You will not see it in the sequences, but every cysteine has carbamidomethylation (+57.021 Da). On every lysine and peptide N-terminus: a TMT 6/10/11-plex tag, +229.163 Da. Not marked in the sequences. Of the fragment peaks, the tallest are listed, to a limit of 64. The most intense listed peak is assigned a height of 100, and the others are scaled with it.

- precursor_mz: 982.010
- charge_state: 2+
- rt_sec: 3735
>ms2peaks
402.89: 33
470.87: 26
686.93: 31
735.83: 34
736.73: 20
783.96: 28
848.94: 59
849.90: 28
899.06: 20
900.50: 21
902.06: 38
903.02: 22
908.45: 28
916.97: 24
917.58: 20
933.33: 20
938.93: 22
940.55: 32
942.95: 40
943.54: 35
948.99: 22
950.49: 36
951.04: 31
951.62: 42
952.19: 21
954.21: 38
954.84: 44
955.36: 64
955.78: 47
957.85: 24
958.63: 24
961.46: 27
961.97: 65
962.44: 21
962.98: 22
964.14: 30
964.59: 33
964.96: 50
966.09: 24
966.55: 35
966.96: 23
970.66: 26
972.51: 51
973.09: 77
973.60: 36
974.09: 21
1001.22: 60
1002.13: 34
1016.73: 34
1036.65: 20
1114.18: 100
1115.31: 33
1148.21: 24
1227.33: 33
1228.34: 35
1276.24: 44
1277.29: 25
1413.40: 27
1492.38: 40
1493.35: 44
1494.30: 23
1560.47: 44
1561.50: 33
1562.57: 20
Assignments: {"y3+": 402.89, "y6+": 735.83, "y7+": 848.94, "y11+": 1276.24, "y13+": 1492.38, "b2+": 470.87, "b4+": 686.93, "b6+": 902.06, "b7+": 1001.22, "b8+": 1114.18, "b9+": 1227.33, "b12+": 1560.47, "prec-H2O++": 972.51, "y6+ isotope": 736.73, "y7+ isotope": 849.90, "b6+ isotope": 903.02, "b7+ isotope": 1002.13, "b8+ isotope": 1115.31, "y11+ isotope": 1277.29, "y13+ isotope": 1493.35, "b12+ isotope": 1561.50}
Peptide matches:
- QISETNVILSMDNNR, probability 0.95
Bonds covered: 7 of 14
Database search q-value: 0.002
Organism: Homo sapiens
Precursor neutral mass: 1962.005 Da
Specificity: one end was not made by the enzyme
Order not shown by the fragments: Q1-I2, S3-E4, T5-N6, S10-D12, N13-R15

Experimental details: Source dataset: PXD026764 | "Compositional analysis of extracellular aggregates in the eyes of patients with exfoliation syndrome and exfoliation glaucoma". The specimen is from Homo sapiens. Conditions of this sample: material: lens capsule; fraction: 23% acetonitrile elution step. Protein digestion was performed with trypsin. Acquired on Orbitrap Fusion with CID. Fragment masses are of low resolution, good to about 0.5 m/z.